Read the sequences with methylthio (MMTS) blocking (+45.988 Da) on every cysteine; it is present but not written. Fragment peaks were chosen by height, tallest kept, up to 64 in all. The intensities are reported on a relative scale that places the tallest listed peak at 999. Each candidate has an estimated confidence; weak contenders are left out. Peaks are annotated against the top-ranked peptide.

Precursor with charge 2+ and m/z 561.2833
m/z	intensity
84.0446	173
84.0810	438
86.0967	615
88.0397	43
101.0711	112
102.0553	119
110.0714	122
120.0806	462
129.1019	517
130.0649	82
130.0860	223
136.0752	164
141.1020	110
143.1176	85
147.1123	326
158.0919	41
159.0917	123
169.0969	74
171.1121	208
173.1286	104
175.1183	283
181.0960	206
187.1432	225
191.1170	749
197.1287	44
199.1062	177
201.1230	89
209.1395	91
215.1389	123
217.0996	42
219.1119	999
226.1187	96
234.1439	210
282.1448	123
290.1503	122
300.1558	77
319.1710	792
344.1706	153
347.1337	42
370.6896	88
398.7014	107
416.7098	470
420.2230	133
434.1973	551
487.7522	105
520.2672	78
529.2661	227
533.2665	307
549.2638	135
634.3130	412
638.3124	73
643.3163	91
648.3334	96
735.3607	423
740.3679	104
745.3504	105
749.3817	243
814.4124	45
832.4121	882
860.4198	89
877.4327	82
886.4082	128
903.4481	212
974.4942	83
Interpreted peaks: 175.1183 -> y1 | 319.1710 -> y3 | 434.1973 -> y4 | 533.2665 -> y5 | 634.3130 -> y6 | 735.3607 -> y7 | 832.4121 -> y8 | 416.7098 -> y8²⁺ | 903.4481 -> y9 | 219.1119 -> b2 | 290.1503 -> b3 | 158.0919 -> y1-NH3 | 191.1170 -> a2 | 141.1020 -> internal AP-CO | 169.0969 -> internal AP | 171.1121 -> internal PT-CO | 173.1286 -> internal TV-CO | 181.0960 -> internal PT-H2O | 199.1062 -> internal PT | 201.1230 -> internal TV | 282.1448 -> internal PTT-H2O | 300.1558 -> internal PTT | 120.0806 -> imm(F)
Peptide call: AFAPTTVN(deam)SGR
Confidence in the match: 99%
Error: +0.7 ppm
Cleavages seen: 8 of 10
Neutral mass: 1120.552 Da

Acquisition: The sample originates from Saccharomyces cerevisiae. Digest: trypsin. The instrument in this experiment was Q Exactive.